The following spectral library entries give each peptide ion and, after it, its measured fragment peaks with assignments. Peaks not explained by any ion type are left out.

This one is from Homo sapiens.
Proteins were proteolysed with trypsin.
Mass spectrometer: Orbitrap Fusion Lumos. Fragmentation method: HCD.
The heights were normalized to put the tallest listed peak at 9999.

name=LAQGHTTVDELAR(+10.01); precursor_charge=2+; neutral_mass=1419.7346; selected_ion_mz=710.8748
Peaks
- 110.0709/792 (imm H)
- 157.1334/1035 (a2)
- 185.1275/2456 (b2)
- 195.0881/653 (int GH)
- 200.1024/610 (int AQ)
- 256.1626/485 (y2)
- 313.1867/725 (b3)
- 323.1465/559 (int QGH)
- 369.2497/1190 (y3)
- 479.2727/2091 (a5)
- 498.2920/3093 (y4)
- 507.2700/1419 (b5)
- 517.2706/2391 (y9-H2O^2+)
- 526.2746/3275 (y9^2+)
- 545.7822/1651 (y10-H2O^2+)
- 554.7848/1664 (y10^2+)
- 608.3136/1243 (b6)
- 609.8097/3684 (b12-H2O^2+)
- 610.3053/4159 (b12-NH3^2+)
- 613.3214/1729 (y5)
- 618.8149/2574 (b12^2+)
- 645.3268/787 (y12-H2O^2+)
- 654.3335/4146 (y12^2+)
- 701.8691/6091 (parent-H2O^2+)
- 813.4368/5257 (y7)
- 896.4711/960 (y8-H2O)
- 914.4833/9999 (y8)
- 923.4581/1079 (b9)
- 1033.5321/710 (y9-H2O)
- 1051.5427/3598 (y9)
- 1090.5490/840 (y10-H2O)
- 1108.5653/6782 (y10)
- 1236.6215/1046 (b12)
$$$$
Estimated confidence: 99%